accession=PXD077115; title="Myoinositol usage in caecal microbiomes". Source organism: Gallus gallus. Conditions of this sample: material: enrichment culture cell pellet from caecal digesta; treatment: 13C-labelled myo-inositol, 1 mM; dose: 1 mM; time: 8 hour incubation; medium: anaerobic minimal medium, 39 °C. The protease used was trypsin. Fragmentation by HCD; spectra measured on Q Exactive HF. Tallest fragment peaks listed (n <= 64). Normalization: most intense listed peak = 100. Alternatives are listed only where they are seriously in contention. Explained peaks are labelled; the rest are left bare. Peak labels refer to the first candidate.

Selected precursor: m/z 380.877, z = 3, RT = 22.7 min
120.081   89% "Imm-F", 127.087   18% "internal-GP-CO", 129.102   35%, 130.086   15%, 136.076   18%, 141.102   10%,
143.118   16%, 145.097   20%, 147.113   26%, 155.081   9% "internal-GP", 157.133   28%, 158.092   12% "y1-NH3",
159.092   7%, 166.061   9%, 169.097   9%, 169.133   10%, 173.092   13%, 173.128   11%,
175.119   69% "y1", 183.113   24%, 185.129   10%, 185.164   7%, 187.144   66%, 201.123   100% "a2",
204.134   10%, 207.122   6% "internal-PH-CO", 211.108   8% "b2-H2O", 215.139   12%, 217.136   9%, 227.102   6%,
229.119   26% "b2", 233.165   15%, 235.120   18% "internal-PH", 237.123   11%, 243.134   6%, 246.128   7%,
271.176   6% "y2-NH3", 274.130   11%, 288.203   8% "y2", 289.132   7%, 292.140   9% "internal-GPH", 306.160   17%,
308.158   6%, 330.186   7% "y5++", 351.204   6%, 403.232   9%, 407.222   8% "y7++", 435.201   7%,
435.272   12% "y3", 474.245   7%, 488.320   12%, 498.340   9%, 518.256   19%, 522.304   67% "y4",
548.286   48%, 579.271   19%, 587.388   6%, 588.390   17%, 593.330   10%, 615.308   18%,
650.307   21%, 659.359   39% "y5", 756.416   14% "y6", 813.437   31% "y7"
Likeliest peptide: VEVGPHSFIR [very strong]
Modified residues: none | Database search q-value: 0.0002 | Order taken from the database: V1-E2